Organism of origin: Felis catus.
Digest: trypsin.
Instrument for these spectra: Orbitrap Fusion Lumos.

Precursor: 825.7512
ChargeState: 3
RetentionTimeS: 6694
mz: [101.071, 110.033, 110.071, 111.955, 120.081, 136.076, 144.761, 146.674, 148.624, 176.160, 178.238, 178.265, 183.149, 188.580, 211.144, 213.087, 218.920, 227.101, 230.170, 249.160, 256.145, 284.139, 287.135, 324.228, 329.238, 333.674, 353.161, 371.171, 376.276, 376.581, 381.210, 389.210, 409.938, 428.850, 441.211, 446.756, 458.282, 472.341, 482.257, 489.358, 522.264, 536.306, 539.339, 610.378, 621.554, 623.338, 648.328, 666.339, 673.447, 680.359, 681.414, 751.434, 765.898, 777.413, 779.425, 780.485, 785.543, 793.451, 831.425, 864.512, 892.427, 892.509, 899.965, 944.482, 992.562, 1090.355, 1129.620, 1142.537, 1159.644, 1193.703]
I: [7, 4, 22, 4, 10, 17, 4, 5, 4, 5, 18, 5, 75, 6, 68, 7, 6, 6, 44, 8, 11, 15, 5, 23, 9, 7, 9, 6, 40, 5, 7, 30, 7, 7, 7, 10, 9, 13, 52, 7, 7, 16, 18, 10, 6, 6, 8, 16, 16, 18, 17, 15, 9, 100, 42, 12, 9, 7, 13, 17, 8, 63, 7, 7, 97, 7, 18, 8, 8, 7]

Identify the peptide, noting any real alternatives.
{"(+229.16)-HDPSLLPWSASYDPGSC(+57.02)K(+229.16)": 0.99}

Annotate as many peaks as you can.
376.276 = y(1), 536.306 = y(2), 623.338 = y(3), 680.359 = y(4), 777.413 = y(5), 389.210 = y(5)^2, 1142.537 = y(8), 482.257 = b(2), 666.339 = b(4), 333.674 = b(4)^2, 779.425 = b(5), 892.509 = b(6), 446.756 = b(6)^2, 648.328 = b(4)-18, 381.210 = b(5)-18^2, 751.434 = a(5), 864.512 = a(6), 324.228 = internal LLP, 353.161 = internal PWS-18, 371.171 = internal PWS, 110.071 = imm(H), 136.076 = imm(Y), 230.170 = cleaved tag

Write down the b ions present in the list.
b2, b4, b5 and b6.